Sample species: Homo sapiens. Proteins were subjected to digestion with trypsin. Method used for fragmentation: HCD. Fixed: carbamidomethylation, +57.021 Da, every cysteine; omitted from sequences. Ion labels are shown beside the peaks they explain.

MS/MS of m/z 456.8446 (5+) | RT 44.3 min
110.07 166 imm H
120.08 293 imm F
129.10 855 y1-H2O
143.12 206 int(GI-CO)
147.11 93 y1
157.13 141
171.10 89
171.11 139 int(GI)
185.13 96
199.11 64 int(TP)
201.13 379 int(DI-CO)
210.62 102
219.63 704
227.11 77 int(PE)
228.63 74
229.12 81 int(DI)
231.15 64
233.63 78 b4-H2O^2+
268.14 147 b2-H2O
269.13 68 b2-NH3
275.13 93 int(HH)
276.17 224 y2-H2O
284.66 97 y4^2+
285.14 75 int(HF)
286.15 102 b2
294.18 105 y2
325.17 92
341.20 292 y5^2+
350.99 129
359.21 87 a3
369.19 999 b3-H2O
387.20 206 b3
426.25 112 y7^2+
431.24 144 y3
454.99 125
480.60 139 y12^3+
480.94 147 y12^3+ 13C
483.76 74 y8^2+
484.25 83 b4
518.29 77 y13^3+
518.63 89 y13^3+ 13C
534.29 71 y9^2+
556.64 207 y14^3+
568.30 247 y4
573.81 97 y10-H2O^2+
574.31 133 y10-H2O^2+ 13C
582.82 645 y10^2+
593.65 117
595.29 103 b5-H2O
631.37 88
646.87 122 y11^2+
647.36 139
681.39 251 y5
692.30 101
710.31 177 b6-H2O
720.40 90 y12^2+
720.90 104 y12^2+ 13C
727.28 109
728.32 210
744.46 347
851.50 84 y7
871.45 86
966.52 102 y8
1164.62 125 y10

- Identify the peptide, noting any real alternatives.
  ERTPEDIFKPTN[Deamidated]GIIHHFK (prob. 0.99)

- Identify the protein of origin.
  Tumor necrosis factor alpha-induced protein 3 (TNFAIP3, P21580), residues 23 to 41.